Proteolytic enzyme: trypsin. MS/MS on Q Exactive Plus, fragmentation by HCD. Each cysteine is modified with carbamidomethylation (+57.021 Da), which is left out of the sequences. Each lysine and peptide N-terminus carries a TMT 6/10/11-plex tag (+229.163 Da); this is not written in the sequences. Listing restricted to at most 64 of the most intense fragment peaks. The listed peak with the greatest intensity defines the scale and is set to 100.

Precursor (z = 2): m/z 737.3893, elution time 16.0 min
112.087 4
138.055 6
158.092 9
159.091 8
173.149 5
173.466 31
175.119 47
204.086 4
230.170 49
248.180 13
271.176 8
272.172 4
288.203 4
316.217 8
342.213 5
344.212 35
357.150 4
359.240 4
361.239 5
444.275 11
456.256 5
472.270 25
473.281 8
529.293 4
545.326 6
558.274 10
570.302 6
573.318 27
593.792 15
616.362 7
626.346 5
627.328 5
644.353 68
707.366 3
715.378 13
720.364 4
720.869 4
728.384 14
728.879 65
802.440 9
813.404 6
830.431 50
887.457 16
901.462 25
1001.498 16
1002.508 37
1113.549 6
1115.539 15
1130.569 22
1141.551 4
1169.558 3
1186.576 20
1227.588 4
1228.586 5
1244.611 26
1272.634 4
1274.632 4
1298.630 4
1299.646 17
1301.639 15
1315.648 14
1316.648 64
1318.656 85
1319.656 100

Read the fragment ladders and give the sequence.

The precursor appears at m/z 737.3893 with charge 2+; its neutral mass is 1472.764 Da.

y series, read from the C-terminus, beginning at water plus a proton (19.018):
y1 175.119: +156.101 = R
y2 288.203: +113.084 = L/I
y3 359.240: +71.037 = A
y4 473.281: +114.041 = N
y? 901.462: +428.181 = a stretch of undetermined residues
y? 1002.508: +101.046 = T
y? 1130.569: +128.061 = Q
Delta mass, final y ion to intact peptide (MH+): 343.20 = N with the terminal +229.16

b ladder, read from the N-terminal end, beginning with a proton (1.007):
b1 344.212: +343.205 = N with the terminal +229.16
b2 472.270: +128.058 = Q
b3 573.318: +101.048 = T
b4 644.353: +71.035 = A
b5 830.431: +186.078 = W
b6 887.457: +57.026 = G
b7 1001.498: +114.041 = N
b8 1115.539: +114.041 = N
b9 1186.576: +71.037 = A
Remaining mass between the last b ion and MH+ - H2O: 269.18 = possibly L/I + R

The matched peptide reads NQTAWGNNALR and has a calculated mass of 1472.769 Da. The mass differences alone cannot distinguish L from I.

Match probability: 99%
Labelled peaks:
ion	m/z
R-NH3 immonium	112.087
y1-NH3	158.092
W immonium	159.091
y1	175.119
cleaved tag	230.170
y2-NH3	271.176
y2	288.203
a1	316.217
y3-NH3	342.213
b1	344.212
GNNA internal	357.150
y3	359.240
a2	444.275
y4-NH3	456.256
b2	472.270
y4	473.281
a3	545.326
y5-NH3	570.302
b3	573.318
a4	616.362
b4-H2O	626.346
b4-NH3	627.328
b4	644.353
prec-H2O 2+	728.384
prec-NH3 2+	728.879
a5	802.440
b5-NH3	813.404
b5	830.431
b6	887.457
y8	901.462
b7	1001.498
y9	1002.508
y10-NH3	1113.549
b8	1115.539
y10	1130.569
b9-NH3	1169.558
b9	1186.576